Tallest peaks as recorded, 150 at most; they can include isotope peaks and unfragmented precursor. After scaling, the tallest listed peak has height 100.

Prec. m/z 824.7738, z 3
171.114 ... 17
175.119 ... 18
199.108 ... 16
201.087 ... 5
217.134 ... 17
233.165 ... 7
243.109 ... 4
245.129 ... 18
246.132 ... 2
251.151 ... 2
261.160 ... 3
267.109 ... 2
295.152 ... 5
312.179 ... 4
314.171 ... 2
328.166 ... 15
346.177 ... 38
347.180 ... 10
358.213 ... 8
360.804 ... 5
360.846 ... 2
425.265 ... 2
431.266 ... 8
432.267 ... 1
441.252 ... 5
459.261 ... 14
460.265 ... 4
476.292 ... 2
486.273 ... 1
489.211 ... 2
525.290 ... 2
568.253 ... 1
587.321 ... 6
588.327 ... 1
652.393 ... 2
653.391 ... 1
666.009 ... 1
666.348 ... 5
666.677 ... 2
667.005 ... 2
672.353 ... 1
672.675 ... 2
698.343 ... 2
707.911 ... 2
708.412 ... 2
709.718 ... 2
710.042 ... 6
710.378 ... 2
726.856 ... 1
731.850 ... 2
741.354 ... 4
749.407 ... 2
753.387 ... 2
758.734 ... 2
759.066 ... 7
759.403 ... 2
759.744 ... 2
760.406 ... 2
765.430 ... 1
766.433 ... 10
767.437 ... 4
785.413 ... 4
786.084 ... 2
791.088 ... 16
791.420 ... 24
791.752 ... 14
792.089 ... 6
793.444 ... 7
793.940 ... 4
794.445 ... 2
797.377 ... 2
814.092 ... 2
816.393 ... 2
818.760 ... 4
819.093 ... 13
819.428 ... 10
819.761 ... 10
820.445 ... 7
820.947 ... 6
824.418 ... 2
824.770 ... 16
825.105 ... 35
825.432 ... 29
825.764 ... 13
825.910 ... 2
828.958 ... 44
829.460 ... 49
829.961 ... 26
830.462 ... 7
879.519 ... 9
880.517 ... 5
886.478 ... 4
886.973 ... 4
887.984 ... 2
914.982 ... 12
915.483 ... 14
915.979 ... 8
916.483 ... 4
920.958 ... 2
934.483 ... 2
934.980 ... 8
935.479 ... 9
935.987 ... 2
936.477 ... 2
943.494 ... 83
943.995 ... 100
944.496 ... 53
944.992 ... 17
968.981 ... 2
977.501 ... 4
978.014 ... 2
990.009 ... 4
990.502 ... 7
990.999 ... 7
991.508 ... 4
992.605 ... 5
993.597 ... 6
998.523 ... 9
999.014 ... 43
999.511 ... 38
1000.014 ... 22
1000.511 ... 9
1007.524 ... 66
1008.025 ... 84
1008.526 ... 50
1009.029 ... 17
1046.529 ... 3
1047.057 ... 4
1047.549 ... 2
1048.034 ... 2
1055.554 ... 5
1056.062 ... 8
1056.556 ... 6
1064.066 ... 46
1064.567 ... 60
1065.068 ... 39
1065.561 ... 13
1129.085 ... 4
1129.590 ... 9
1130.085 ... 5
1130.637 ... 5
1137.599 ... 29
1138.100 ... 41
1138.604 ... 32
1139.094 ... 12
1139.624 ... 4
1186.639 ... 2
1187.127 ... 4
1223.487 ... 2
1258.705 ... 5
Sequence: TPFLQGGDAGNREHLINNLIHR (0.99)
Modified residues: none; Calculated monoisotopic mass: 2471.2782 Da; Intensity explained: 91%; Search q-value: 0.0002; Protein's organism: Dictyostelium discoideum; Neutral mass: 2471.300 Da; Order not fixed by the main ion series: G10-N11, E13-H14, N18-L19
What each peak is: 175.119: y(1)+, 312.179: y(2)+, 425.265: y(3)+, 652.393: y(5)+, 766.433: y(6)+, 879.519: y(7)+, 992.605: y(8)+, 1258.705: y(10)+, 707.911: y(11)++, 793.444: y(13)++, 828.958: y(14)++, 886.478: y(15)++, 914.982: y(16)++, 943.494: y(17)++, 1007.524: y(18)++, 1064.066: y(19)++, 1137.599: y(20)++, 758.734: y(20)+++, 791.088: y(21)+++, 199.108: b(2)+, 346.177: b(3)+, 459.261: b(4)+, 587.321: b(5)+, 816.393: b(8)+, 295.152: y(2)-NH3+, 749.407: y(6)-NH3+, 820.445: y(14)-NH3++, 934.483: y(17)-H2O++, 934.980: y(17)-NH3++, 998.523: y(18)-H2O++, 999.014: y(18)-NH3++, 1055.554: y(19)-NH3++, 1129.085: y(20)-NH3++, 328.166: b(3)-H2O+, 441.252: b(4)-H2O+, 731.850: b(14)-H2O++, 171.114: a(2)+, 431.266: a(4)+, 818.760: precursor-H2O+++, 819.093: precursor-NH3+++, 824.770: precursor+++, 217.134: PF-CO internal, 233.165: FL-CO internal, 243.109: QGG internal, 245.129: PF internal, 251.151: HL internal, 261.160: FL internal, 267.109: EH internal, 358.213: PFL internal, 486.273: PFLQ internal, 246.132: PF internal isotope, 347.180: b(3)+ isotope, 432.267: a(4)+ isotope, 460.265: b(4)+ isotope, 588.327: b(5)+ isotope, 653.391: y(5)+ isotope, 708.412: y(11)++ isotope, 767.437: y(6)+ isotope, 791.420: y(21)+++ isotope, 791.752: y(21)+++ 2nd isotope, 792.089: y(21)+++ 3rd isotope, 793.940: y(13)++ isotope, 794.445: y(13)++ 2nd isotope, 819.428: precursor-NH3+++ isotope, 819.761: precursor-NH3+++ 2nd isotope, 820.947: y(14)-NH3++ isotope, 825.105: precursor+++ isotope, 825.432: precursor+++ 2nd isotope, 825.764: precursor+++ 3rd isotope, 829.460: y(14)++ isotope, 829.961: y(14)++ 2nd isotope, 830.462: y(14)++ 3rd isotope, 880.517: y(7)+ isotope, 886.973: y(15)++ isotope, 915.483: y(16)++ isotope, 915.979: y(16)++ 2nd isotope, 916.483: y(16)++ 3rd isotope, 935.479: y(17)-NH3++ isotope, 935.987: y(17)-NH3++ 2nd isotope, 943.995: y(17)++ isotope, 944.496: y(17)++ 2nd isotope, 944.992: y(17)++ 3rd isotope, 999.511: y(18)-NH3++ isotope, 1000.014: y(18)-NH3++ 2nd isotope, 1000.511: y(18)-NH3++ 3rd isotope, 1008.025: y(18)++ isotope, 1008.526: y(18)++ 2nd isotope, 1009.029: y(18)++ 3rd isotope, 1056.062: y(19)-NH3++ isotope, 1056.556: y(19)-NH3++ 2nd isotope, 1064.567: y(19)++ isotope, 1065.068: y(19)++ 2nd isotope, 1065.561: y(19)++ 3rd isotope, 1129.590: y(20)-NH3++ isotope, 1130.085: y(20)-NH3++ 2nd isotope, 1138.100: y(20)++ isotope, 1138.604: y(20)++ 2nd isotope

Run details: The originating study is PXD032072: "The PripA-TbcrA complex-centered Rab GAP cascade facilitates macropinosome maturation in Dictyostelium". The origin of the sample is Dictyostelium discoideum. The proteins had been digested by trypsin. The measurements used Q Exactive as the mass spectrometer and HCD for fragmentation.